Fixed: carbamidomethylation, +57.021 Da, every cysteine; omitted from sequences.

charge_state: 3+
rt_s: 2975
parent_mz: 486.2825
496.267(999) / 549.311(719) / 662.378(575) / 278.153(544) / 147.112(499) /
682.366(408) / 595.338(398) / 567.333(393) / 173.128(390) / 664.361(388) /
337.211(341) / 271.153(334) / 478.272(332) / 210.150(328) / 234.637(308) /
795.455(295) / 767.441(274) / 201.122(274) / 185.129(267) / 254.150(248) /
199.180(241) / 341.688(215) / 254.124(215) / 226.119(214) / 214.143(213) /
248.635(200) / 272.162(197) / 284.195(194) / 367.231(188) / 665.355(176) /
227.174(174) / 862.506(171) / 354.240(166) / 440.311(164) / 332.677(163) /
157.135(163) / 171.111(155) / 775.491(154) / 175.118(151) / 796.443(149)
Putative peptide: NRPQVSLLASIMK 99%
Modified residues: none | Chemical formula: C63H113N19O18S | Theoretical neutral mass: 1455.8232 Da | Precursor error: +1.7 ppm | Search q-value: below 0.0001 | Protein match: IQ domain-containing protein N (IQCN, Q9H0B3) | Position in protein: 427-439 | Organism: Homo sapiens | Observed mass: 1455.826 Da | Order not fixed by the main ion series: N1-R2, P3-Q4, S10-I11
Annotated peaks: 147.11 [y1]; 278.15 [y2]; 478.27 [y4]; 549.31 [y5]; 775.49 [y7]; 862.51 [y8]; 271.15 [b2]; 496.27 [b4]; 248.64 [b4++]; 595.34 [b5]; 682.37 [b6]; 341.69 [b6++]; 795.46 [b7]; 254.12 [b2-NH3]; 664.36 [b6-H2O]; 332.68 [b6-H2O++]; 157.14 [internal-LA-CO]; 185.13 [internal-LA]; 226.12 [internal-PQ]; 254.15 [internal-LAS-H2O]; 272.16 [internal-LAS]

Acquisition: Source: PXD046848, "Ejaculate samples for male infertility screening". Species: Homo sapiens. Conditions of this sample: material: spermatozoa; clinical group: healthy normozoospermic fertile. Digestion: trypsin. Instrument for these spectra: Q Exactive HF.